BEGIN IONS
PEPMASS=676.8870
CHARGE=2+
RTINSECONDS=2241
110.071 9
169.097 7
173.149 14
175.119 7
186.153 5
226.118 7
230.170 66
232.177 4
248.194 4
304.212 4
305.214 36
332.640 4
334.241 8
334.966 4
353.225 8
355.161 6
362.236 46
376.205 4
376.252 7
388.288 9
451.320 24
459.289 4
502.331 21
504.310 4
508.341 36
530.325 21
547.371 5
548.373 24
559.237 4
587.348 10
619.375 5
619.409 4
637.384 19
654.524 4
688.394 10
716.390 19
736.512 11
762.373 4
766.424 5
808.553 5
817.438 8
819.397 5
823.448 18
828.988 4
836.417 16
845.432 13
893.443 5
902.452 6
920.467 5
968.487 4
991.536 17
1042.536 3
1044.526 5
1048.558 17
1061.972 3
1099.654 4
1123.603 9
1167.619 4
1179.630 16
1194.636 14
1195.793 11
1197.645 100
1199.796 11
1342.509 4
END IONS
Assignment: (tmtpro)-GPAGEEGK(tmtpro)
Confidence: confident, 99%
Alternatives: none found
Chemical formula: C46[13C]14H99N11[15N]4O19; Calculated mass: 1351.7593 Da; Intensity explained: 43%; Observed mass: 1351.759 Da; Stretches of unproven order: none
Annotation: 362.236 is b1 | 305.214 is tag ion | 508.341 is y2 | 451.320 is y1 | 530.325 is b3 | 502.331 is a3 | 716.390 is b5 | 637.384 is y3 | 823.448 is y5 | 991.536 is y7 | 845.432 is b6 | 688.394 is a5 | 587.348 is b4 | 334.241 is a1 | 817.438 is a6 | 226.118 is PAG internal | 355.161 is PAGE internal | 902.452 is b7 | 766.424 is y4 | 619.375 is y3-H2O | 459.289 is b2

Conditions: Species of origin: Mus musculus. The sample: material: chondrocytes; extract: total protein (unenriched); fraction: 08. The peptides result from digestion with trypsin. Measured on Orbitrap Fusion Lumos.